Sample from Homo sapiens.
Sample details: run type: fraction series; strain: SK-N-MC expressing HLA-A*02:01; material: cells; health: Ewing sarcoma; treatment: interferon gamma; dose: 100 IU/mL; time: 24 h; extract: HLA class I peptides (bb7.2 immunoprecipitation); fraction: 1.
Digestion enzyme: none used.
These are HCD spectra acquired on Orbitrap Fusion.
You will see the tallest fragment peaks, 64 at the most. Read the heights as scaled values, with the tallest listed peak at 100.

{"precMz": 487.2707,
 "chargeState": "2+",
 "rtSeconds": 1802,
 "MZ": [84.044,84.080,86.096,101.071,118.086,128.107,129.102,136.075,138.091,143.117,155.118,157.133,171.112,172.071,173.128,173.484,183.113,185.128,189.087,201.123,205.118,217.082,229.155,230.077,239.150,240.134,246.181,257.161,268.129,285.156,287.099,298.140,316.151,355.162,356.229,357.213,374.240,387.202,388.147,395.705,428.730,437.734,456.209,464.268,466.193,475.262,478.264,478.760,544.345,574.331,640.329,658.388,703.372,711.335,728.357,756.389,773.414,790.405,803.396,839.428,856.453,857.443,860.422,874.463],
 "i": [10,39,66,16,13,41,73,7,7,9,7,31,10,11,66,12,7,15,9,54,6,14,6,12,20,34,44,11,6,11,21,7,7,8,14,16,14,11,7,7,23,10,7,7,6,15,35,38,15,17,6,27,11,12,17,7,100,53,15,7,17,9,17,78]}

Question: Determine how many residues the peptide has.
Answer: Number of residues: 9.

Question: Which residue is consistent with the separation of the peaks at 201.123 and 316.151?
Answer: The gap equals 115.028 and corresponds to aspartate (D), which has a residue mass of 115.027.

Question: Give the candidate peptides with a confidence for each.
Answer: VTDNGLQKV - very high, 99%

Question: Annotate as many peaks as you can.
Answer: 84.044: imm(Q-NH3), 84.080: imm(K-NH3), 86.096: imm(L/I), 101.071: imm(Q), 118.086: y1, 143.117: internal GL-CO, 171.112: internal GL, 172.071: internal NG, 173.128: a2, 183.113: b2-H2O, 189.087: internal TD-CO, 201.123: b2, 217.082: internal TD, 229.155: y2-NH3, 230.077: internal DN, 246.181: y2, 257.161: internal QK, 285.156: internal NGL, 287.099: internal DNG, 298.140: b3-H2O, 316.151: b3, 356.229: y3-H2O, 357.213: y3-NH3, 374.240: y3, 388.147: internal TDNG, 428.730: b8^2+, 437.734: y8^2+, 478.264: parent-H2O^2+, 478.760: parent-NH3^2+, 544.345: y5, 658.388: y6, 711.335: b7-NH3, 728.357: b7, 756.389: y7-NH3, 773.414: y7, 839.428: b8-NH3, 856.453: b8, 857.443: y8-NH3, 874.463: y8